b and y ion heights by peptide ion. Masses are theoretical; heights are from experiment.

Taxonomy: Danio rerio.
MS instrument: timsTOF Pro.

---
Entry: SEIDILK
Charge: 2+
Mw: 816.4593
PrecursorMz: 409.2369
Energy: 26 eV
mz_values: [488.308, 373.281, 601.392, 260.197, 445.193, 730.435, 217.082, 330.166, 558.277]
intensity_values: [999, 704, 669, 485, 410, 320, 240, 110, 90]
annotation: ["y4", "y3", "y5", "y2", "b4", "y6", "b2", "b3", "b5"]

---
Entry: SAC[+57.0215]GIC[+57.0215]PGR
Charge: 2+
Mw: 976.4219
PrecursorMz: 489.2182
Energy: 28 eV
mz_values: [489.224, 659.329, 819.360, 602.308, 376.129, 489.213, 329.193, 319.107, 232.140, 649.243, 803.317, 890.397]
intensity_values: [999, 725, 655, 329, 261, 243, 240, 172, 132, 120, 86, 28]
annotation: ["y4", "y6", "y7", "y5", "b4", "b5", "y3", "b3", "y2", "b6", "b8", "y8"]

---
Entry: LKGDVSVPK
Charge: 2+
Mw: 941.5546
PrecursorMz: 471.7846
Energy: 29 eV
mz_values: [244.166, 701.383, 529.334, 829.478, 242.186, 600.335, 644.361, 343.234, 414.235, 430.266, 513.303, 699.404, 796.456]
intensity_values: [999, 972, 562, 544, 518, 500, 428, 401, 384, 277, 214, 205, 80]
annotation: ["y2", "y7", "y5", "y8", "b2", "b6", "y6", "y3", "b4", "y4", "b5", "b7", "b8"]

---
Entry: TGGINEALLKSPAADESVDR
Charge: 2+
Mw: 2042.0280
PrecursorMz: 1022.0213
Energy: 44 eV
mz_values: [290.146, 869.473, 756.389, 720.316, 443.225, 389.214, 1084.600, 643.305, 959.443, 329.182, 1600.818, 862.390, 997.568, 572.267, 1046.475, 476.246, 791.353, 1174.570, 1471.775, 605.289]
intensity_values: [999, 903, 876, 862, 712, 547, 479, 397, 370, 315, 301, 260, 260, 246, 246, 150, 137, 137, 137, 123]
annotation: ["y2", "b9", "b8", "y6", "b5", "y3", "b11", "b7", "y9", "b4", "y15", "y8", "b10", "b6", "y10", "y4", "y7", "y11", "y14", "y5"]

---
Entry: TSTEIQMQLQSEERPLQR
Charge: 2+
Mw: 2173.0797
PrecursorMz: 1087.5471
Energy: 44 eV
mz_values: [532.261, 669.415, 303.178, 419.177, 791.360, 513.314, 1160.562]
intensity_values: [999, 963, 589, 410, 232, 178, 161]
annotation: ["b5", "y5", "y2", "b4", "b7", "y4", "b10"]